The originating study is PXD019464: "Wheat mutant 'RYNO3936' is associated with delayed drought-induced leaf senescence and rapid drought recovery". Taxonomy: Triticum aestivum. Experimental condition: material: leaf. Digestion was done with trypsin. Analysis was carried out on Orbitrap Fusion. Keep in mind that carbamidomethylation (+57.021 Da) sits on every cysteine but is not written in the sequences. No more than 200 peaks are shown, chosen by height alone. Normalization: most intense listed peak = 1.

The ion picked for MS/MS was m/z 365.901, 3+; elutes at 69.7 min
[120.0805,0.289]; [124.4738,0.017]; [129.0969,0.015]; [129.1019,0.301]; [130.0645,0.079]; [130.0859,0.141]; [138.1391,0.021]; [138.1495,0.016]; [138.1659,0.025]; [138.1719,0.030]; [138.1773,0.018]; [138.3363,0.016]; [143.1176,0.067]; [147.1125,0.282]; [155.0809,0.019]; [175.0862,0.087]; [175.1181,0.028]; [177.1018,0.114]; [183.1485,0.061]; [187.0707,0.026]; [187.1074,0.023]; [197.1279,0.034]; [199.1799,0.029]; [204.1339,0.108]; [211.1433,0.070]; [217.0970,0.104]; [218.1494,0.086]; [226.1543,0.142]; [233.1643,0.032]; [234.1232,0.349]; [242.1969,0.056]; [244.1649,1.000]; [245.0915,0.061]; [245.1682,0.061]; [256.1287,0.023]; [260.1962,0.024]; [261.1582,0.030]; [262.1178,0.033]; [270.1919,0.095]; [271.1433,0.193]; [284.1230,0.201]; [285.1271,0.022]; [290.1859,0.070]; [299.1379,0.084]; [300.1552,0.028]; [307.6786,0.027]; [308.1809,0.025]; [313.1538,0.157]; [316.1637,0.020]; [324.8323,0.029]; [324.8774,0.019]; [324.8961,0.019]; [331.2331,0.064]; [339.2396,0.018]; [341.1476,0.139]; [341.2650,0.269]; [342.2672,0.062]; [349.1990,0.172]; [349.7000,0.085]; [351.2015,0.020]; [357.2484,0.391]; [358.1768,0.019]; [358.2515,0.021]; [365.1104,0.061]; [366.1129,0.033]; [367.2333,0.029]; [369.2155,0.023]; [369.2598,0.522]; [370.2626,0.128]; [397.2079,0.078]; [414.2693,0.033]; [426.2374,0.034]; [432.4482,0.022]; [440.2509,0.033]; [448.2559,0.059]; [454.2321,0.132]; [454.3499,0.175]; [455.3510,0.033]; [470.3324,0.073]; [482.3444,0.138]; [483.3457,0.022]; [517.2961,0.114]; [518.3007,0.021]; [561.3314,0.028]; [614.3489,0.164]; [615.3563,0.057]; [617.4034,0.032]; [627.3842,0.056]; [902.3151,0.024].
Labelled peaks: 147.11 -> y1 +K | 218.15 -> y2 +A | 331.23 -> y3 +L | 517.30 -> y5 +GE | 614.35 -> y6 +P | 307.68 -> y6++ | 270.19 -> b2 +RL | 369.26 -> b3 +V | 482.34 -> b4 +L | 129.10 -> y1-H2O | 130.09 -> y1-NH3 | 233.16 -> b4-NH3++ | 242.20 -> a2 | 341.27 -> a3 | 454.35 -> a4 | 284.12 -> int PGE | 300.16 -> int GEL | 367.23 -> int VLPG | 397.21 -> int LPGE | 285.13 -> int PGE 13C | 342.27 -> a3 13C | 370.26 -> b3 13C | 455.35 -> a4 13C | 483.35 -> b4 13C | 518.30 -> y5 13C | 615.36 -> y6 13C
Candidate: RLVLPGELAK (very strong)
PTMs: none; Calculated mass: 1094.6812 Da; Backbone bonds with an ion: 7 of 9; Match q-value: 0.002; Residues the ladder does not order: R1-L2, G6-E7